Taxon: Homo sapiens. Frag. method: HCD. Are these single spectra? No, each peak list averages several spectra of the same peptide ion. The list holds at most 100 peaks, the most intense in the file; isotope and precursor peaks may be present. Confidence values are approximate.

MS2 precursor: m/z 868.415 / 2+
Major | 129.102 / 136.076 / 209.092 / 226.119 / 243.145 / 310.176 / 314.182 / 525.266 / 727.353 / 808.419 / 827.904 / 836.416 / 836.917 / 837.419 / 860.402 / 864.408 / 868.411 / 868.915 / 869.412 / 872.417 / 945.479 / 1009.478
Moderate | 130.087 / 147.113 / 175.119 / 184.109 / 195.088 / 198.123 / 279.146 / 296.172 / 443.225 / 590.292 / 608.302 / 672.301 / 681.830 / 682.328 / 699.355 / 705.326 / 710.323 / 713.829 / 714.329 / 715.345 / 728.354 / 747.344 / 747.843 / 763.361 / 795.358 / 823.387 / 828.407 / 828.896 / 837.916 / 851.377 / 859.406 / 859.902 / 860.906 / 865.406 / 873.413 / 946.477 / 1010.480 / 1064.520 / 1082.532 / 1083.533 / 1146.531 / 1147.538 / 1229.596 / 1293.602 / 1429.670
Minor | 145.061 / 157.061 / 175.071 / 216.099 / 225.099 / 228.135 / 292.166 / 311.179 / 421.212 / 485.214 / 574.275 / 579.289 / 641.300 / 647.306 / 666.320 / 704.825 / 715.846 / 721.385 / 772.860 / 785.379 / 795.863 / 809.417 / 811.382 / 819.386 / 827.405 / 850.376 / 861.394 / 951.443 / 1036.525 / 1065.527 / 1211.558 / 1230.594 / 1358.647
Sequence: NKAEFHHSIM(ox)SQYK
How sure: firm
Competing matches: nothing close
Theoretical neutral mass: 1734.8148 Da | Cleavages seen: 11 of 13 | From protein: Desmoglein-1 (DSG1, Q02413) | Protein positions: 353-366 | Order not shown by the fragments: N1-K2, S11-Q12
Assigned peaks:
ion	m/z
y1-18	129.10
y1-17	130.09
imm(Y)	136.08
y1	147.11
int(SQ)	216.10
int(HS)	225.10
b2-17	226.12
b2	243.15
y2-18	292.17
b3-18	296.17
y2	310.18
y2 isotope	311.18
b3	314.18
y3-17	421.21
b4	443.23
int(AEFH)	485.21
y4	525.27
b5	590.29
y5-64	608.30
y10^2+	647.31
y5	672.30
a6	699.36
b12-18^2+	704.83
b12-18^2+ isotope	705.33
b6-17	710.32
b12^2+	713.83
b12^2+ isotope	714.33
y12-64^2+	715.35
y12-64^2+ isotope	715.85
y6-64	721.39
b6	727.35
b6 isotope	728.35
y12^2+	747.34
y12^2+ isotope	747.84
y6	785.38
b13^2+	795.36
b13^2+ isotope	795.86
y7-64	808.42
y7-64 isotope	809.42
a7	836.42
a7 isotope	837.42
precursor-18^2+	859.41
precursor-17^2+	859.90
precursor-17^2+ isotope	860.40
precursor-17^2+ 2nd isotope	860.91
precursor-17^2+ 3rd isotope	861.39
b7	864.41
b7 isotope	865.41
precursor^2+	868.41
precursor^2+ isotope	868.92
precursor^2+ 2nd isotope	869.41
y7	872.42
y7 isotope	873.41
y8-64	945.48
y8-64 isotope	946.48
b8	951.44
y8	1009.48
y8 isotope	1010.48
a9	1036.53
b9	1064.52
b9 isotope	1065.53
y9-64	1082.53
y9-64 isotope	1083.53
y9	1146.53
y9 isotope	1147.54
b10	1211.56
y10-64	1229.60
y10-64 isotope	1230.59
y10	1293.60
y11-64	1358.65
y12-64	1429.67